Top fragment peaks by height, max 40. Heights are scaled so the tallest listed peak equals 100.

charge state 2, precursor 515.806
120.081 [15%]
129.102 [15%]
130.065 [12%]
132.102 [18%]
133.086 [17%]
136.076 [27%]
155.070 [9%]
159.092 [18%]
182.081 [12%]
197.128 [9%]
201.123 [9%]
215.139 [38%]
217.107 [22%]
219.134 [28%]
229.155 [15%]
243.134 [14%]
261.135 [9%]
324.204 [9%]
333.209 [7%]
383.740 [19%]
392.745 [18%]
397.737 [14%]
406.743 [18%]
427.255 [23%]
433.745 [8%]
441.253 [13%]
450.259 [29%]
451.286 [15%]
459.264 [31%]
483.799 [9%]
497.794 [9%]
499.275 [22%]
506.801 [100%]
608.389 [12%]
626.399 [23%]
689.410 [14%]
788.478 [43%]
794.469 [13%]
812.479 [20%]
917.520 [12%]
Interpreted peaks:
y1 +L: 132.102
y2 +S: 219.134
y5 +RKW: 689.410
y6 +V: 788.478
y7++ +L: 451.286
b2 +EL: 243.134
b5 +VRK: 626.399
b6 +W: 812.479
b6++: 406.743
b7++ +S: 450.259
y2-H2O: 201.123
b5-H2O: 608.389
b6-H2O: 794.469
b6-H2O++: 397.737
b7-H2O++: 441.253
a2: 215.139
precursor-H2O++: 506.801
Imm-W: 159.092
Proposed peptides:
1) ELVRKWSL (firm)
Modified residues: none; Chemical formula: C48H79N13O12; Theoretical neutral mass: 1029.5971 Da; Matched intensity: 57%; Cleavages seen: 6 of 7; Neutral mass: 1029.597 Da

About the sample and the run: The sample was prepared from Homo sapiens. Experimental condition: extract: HLA-I bound peptides (immunoprecipitation). The peptides under study were measured in the absence of a protease digestion step. Fragment spectra were generated by HCD and measured on Orbitrap Fusion Lumos.